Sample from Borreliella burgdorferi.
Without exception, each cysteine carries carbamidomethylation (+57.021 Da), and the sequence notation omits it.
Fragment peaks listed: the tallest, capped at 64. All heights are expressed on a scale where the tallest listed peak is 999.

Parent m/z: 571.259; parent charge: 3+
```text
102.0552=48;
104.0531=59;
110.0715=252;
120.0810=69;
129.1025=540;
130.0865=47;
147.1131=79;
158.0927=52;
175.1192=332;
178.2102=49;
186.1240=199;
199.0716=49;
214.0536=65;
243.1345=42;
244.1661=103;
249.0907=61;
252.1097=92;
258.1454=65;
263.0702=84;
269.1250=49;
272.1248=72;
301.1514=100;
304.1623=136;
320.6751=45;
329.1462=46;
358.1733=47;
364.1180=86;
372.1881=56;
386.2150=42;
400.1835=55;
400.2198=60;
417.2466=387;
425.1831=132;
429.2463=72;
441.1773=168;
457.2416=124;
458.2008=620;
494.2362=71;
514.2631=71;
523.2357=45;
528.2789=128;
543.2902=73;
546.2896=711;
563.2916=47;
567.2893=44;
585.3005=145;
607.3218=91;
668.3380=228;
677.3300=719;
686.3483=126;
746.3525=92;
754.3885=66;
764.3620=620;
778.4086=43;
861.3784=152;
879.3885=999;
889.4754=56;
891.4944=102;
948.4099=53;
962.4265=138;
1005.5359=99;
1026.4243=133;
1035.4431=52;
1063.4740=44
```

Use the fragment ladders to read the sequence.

A precursor at m/z 571.259 with charge 3+ means a neutral mass of 1710.755 Da.

y ions: C-terminus first, starting mass water plus a proton (19.018):
y1 175.1192: +156.1014 = R
y2 304.1623: +129.0431 = E
y3 417.2466: +113.0843 = L/I
y4 546.2896: +129.0430 = E
y5 677.3300: +131.0404 = M
y6 764.3620: +87.0320 = S
y7 879.3885: +115.0265 = D
y8 1026.4243: +147.0358 = M(+15.99)
Intact peptide (MH+) less the final y ion: 685.34 = a gap (residues unknown)

From the N-terminus, the b series, with one proton (1.007) as its origin:
b2 186.1240: +185.1167 = a gap, perhaps G + K
b3 301.1514: +115.0274 = D
b4 358.1733: +57.0219 = G
b5 457.2416: +99.0683 = V
b6 514.2631: +57.0215 = G
b7 585.3005: +71.0374 = A
b8 686.3483: +101.0478 = T
b10 948.4099: +262.0616 = a gap, perhaps D + M(+15.99), or M + M
b11 1035.4431: +87.0332 = S

Combined: {185.1167}DGVGATM[Oxidation]DSMELER. These steps give only the mass of each gap. L is written for L/I.

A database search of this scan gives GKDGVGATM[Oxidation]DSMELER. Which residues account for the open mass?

GK weighs 185.116, for the gap of 185.1167.
The peptide's calculated mass is 1710.755 Da.

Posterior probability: 0.99
Ions assigned: 879.3885 = y7 | 677.3300 = y5 | 546.2896 = y4 | 764.3620 = y6 | 417.2466 = y3 | 175.1192 = y1 | 668.3380 = b8-H2O | 186.1240 = b2 | 861.3784 = y7-H2O | 585.3005 = b7 | 962.4265 = y8-CH4SO | 304.1623 = y2 | 1026.4243 = y8 | 528.2789 = y4-H2O | 686.3483 = b8 | 457.2416 = b5 | 301.1514 = b3 | 746.3525 = y6-H2O | 364.1180 = int(TM[Oxidation]D) | 263.0702 = int(M[Oxidation]D) | 272.1248 = int(DGV) | 429.2463 = a5 | 514.2631 = b6 | 249.0907 = int(TM[Oxidation]) | 400.2198 = y3-NH3 | 104.0531 = immonium M | 948.4099 = b10 | 1035.4431 = b11 | 158.0927 = y1-NH3 | 102.0552 = immonium E | 358.1733 = b4 | 329.1462 = int(DGVG) | 567.2893 = b7-H2O | 1063.4740 = y9-CH4SO | 243.1345 = int(EL)